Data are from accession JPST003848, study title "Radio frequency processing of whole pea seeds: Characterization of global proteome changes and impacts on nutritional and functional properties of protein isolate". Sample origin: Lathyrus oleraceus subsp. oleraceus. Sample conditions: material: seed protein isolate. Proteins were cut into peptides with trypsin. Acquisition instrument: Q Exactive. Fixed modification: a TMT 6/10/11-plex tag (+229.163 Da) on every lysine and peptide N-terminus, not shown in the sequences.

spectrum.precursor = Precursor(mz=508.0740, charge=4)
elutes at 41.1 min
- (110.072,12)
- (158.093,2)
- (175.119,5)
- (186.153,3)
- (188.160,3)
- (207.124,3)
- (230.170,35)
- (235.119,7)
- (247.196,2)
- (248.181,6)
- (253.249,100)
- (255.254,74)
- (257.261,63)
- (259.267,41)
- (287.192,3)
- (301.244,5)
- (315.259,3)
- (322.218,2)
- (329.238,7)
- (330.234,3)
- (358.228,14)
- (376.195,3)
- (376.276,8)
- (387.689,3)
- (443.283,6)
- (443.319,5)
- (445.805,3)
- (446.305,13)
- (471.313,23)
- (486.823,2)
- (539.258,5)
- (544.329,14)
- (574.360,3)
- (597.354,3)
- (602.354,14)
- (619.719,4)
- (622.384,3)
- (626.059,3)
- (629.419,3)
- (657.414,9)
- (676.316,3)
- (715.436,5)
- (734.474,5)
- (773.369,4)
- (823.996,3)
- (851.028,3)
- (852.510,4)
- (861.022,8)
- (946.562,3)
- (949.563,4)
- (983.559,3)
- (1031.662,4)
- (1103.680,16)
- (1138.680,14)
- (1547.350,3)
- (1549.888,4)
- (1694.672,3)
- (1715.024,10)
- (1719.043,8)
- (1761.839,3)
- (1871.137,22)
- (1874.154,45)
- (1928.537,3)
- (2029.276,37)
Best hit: VNTLIRPDGTKK
Chance of being right: 90%
Also possible: none found
Mods: only the fixed ones
Mass error: +0.2 ppm
Share of listed intensity explained: 24%
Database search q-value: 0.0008
Observed mass: 2028.267 Da
Residues whose order the peaks leave open: I5-R6, P7-D8, G9-K11
Peak identities:
- (110.072,12) [unassigned]
- (158.093,2) [unassigned]
- (175.119,5) [unassigned]
- (186.153,3) [unassigned]
- (188.160,3) [unassigned]
- (207.124,3) [unassigned]
- (230.170,35) [intact tag]
- (235.119,7) [unassigned]
- (247.196,2) [unassigned]
- (248.181,6) [unassigned]
- (253.249,100) [unassigned]
- (255.254,74) [unassigned]
- (257.261,63) [unassigned]
- (259.267,41) [unassigned]
- (287.192,3) [unassigned]
- (301.244,5) [a1]
- (315.259,3) [unassigned]
- (322.218,2) [unassigned]
- (329.238,7) [b1]
- (330.234,3) [unassigned]
- (358.228,14) [unassigned]
- (376.195,3) [unassigned]
- (376.276,8) [y1]
- (387.689,3) [unassigned]
- (443.283,6) [b2]
- (443.319,5) [unassigned]
- (445.805,3) [unassigned]
- (446.305,13) [y4^2]
- (471.313,23) [unassigned]
- (486.823,2) [unassigned]
- (539.258,5) [unassigned]
- (544.329,14) [b3]
- (574.360,3) [unassigned]
- (597.354,3) [unassigned]
- (602.354,14) [unassigned]
- (619.719,4) [unassigned]
- (622.384,3) [unassigned]
- (626.059,3) [unassigned]
- (629.419,3) [a4]
- (657.414,9) [b4]
- (676.316,3) [unassigned]
- (715.436,5) [unassigned]
- (734.474,5) [y9-H2O^2]
- (773.369,4) [unassigned]
- (823.996,3) [unassigned]
- (851.028,3) [y11^2]
- (852.510,4) [unassigned]
- (861.022,8) [unassigned]
- (946.562,3) [unassigned]
- (949.563,4) [unassigned]
- (983.559,3) [unassigned]
- (1031.662,4) [unassigned]
- (1103.680,16) [y6]
- (1138.680,14) [b8]
- (1547.350,3) [unassigned]
- (1549.888,4) [unassigned]
- (1694.672,3) [unassigned]
- (1715.024,10) [unassigned]
- (1719.043,8) [unassigned]
- (1761.839,3) [unassigned]
- (1871.137,22) [unassigned]
- (1874.154,45) [unassigned]
- (1928.537,3) [unassigned]
- (2029.276,37) [p]